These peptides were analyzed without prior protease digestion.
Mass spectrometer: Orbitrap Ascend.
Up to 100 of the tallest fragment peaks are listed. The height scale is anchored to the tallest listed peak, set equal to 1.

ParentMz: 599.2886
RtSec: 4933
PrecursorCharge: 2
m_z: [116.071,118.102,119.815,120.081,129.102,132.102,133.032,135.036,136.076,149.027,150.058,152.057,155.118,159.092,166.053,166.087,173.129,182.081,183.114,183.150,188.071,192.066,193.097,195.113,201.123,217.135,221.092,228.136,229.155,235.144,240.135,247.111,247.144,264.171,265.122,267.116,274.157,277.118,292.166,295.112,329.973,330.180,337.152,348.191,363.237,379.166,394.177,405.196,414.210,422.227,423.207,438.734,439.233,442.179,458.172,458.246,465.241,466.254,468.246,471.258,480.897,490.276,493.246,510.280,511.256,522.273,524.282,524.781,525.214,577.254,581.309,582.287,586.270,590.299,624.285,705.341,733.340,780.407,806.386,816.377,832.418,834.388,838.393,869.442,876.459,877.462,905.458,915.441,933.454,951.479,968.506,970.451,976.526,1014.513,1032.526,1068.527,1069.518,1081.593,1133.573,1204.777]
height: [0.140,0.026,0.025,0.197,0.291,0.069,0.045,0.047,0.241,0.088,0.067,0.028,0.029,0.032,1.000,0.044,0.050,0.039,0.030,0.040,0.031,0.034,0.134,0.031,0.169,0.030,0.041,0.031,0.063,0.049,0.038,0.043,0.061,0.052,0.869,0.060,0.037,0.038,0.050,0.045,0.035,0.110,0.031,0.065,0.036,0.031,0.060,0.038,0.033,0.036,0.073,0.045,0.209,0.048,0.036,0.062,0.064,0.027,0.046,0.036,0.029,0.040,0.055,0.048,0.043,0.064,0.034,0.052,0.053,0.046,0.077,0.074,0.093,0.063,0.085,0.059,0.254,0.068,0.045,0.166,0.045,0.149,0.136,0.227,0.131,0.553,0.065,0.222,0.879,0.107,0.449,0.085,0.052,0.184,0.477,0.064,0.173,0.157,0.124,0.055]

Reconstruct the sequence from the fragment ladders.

A precursor at m/z 599.2886 with charge 2+ means a neutral mass of 1196.563 Da.

y ladder, read from the C-terminal end, beginning with water plus a proton (19.018):
y1 166.053: +147.035 = M(+15.99)
y2 265.122: +99.069 = V
y4 465.241: +200.119 = possibly L/I + S, or T + V
How far from the last y ion to MH+? 732.33 = residues left unassigned

Start at 1.007 (a proton) and follow the b series from the N-terminus:
b2 292.166: +291.159 = possibly K + Y
b3 423.207: +131.041 = M
b4 586.270: +163.063 = Y
b5 733.340: +147.070 = F
b6 834.388: +101.048 = T
b7 933.454: +99.066 = V
b8 1032.526: +99.072 = V
MH+ less water exceeds the last b ion by 147.03, corresponding to M(+15.99)

So far the sequence reads <291.159>MYFTVVM(ox), with masses in place of the unread parts.

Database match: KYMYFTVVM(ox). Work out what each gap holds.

Gap 291.159 -> KY (291.158)
Peptide mass: 1196.561 Da (calculated).

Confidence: 99%
Explained peaks: y1 at 166.053; b7 at 933.454; y2 at 265.122; b8 at 1032.526; b5 at 733.340; immonium Y at 136.076; b7-18 at 915.441; immonium F at 120.081; b8-18 at 1014.513; y2-64 at 201.123; b6-18 at 816.377; b6 at 834.388; internal FTV-18 at 330.180; b4 at 586.270; b3 at 423.207; internal FTV at 348.191; a7 at 905.458; y4 at 465.241; internal YM-28 at 267.116; a5 at 705.341; a2 at 264.171; b2 at 292.166; internal MYF at 442.179; internal YM at 295.112; internal YFTV at 511.256; y2-18 at 247.111; b3-18 at 405.196; b2-18 at 274.157; internal YMY at 458.172